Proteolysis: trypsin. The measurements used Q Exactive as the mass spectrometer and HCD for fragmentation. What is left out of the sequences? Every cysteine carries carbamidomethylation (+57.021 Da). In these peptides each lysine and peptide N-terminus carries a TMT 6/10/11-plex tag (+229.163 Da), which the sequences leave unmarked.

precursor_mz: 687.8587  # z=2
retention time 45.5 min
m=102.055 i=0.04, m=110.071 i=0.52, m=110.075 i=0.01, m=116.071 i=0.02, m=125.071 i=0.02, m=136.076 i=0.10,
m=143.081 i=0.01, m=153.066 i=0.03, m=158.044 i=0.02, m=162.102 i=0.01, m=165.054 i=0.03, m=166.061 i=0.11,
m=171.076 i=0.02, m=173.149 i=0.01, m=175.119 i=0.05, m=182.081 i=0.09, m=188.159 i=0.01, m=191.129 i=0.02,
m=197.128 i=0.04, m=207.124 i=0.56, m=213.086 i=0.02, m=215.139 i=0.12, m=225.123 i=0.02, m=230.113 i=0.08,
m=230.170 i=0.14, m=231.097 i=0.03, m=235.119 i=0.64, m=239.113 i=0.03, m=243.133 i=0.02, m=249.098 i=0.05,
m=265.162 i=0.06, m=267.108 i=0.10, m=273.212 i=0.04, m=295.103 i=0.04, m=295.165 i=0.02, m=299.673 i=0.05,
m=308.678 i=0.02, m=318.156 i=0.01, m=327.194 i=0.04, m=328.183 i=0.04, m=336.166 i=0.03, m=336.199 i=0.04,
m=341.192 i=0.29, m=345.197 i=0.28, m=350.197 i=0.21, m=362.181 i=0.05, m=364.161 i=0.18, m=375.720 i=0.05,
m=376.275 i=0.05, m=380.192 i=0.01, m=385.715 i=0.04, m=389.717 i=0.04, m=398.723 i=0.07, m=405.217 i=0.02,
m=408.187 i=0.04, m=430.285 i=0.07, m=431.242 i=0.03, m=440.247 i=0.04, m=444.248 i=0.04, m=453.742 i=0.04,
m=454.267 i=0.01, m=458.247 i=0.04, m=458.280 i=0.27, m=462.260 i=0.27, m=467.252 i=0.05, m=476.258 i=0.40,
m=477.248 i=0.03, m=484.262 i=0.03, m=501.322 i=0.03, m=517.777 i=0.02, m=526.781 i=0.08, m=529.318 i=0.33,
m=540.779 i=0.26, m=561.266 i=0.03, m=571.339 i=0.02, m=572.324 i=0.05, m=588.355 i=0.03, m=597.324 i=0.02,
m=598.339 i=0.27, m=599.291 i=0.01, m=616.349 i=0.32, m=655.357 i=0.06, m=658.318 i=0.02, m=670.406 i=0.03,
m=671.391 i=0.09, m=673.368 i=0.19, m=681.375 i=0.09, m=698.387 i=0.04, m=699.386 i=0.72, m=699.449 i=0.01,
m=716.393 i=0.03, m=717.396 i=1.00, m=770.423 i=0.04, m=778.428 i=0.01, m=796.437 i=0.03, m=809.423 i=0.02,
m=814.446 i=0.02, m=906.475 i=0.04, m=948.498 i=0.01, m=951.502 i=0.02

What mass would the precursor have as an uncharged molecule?
M = (m/z − 1.00728) × 2 = 1373.703 Da.

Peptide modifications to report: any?
No modification to report.

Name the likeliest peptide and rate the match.
DIASTPHELY (near certain)

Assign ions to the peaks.
102.055 = Imm-E, 110.071 = Imm-H, 136.076 = Imm-Y, 182.081 = y1, 207.124 = int PH-CO, 215.139 = int EL-CO, 225.123 = int EL-H2O, 230.170 = intact tag, 235.119 = int PH, 239.113 = int HE-CO, 243.133 = int EL, 249.098 = int HE-H2O, 267.108 = int HE, 295.165 = y2, 318.156 = int TPH-H2O, 336.166 = int TPH, 345.197 = b1, 362.181 = int HEL-H2O, 364.161 = int PHE, 380.192 = int HEL, 430.285 = a2, 458.280 = b2, 467.252 = b7-H2O++, 476.258 = b7++, 477.248 = int PHEL, 501.322 = a3, 529.318 = b3, 540.779 = b8++, 561.266 = y4, 588.355 = a4, 597.324 = b9++, 598.339 = b4-H2O, 616.349 = b4, 658.318 = y5, 699.386 = b5-H2O, 717.396 = b5, 796.437 = b6-H2O, 814.446 = b6, 951.502 = b7

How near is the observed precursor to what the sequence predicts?
Taking 687.8588 as the calculated m/z, the error equals -0.1 ppm.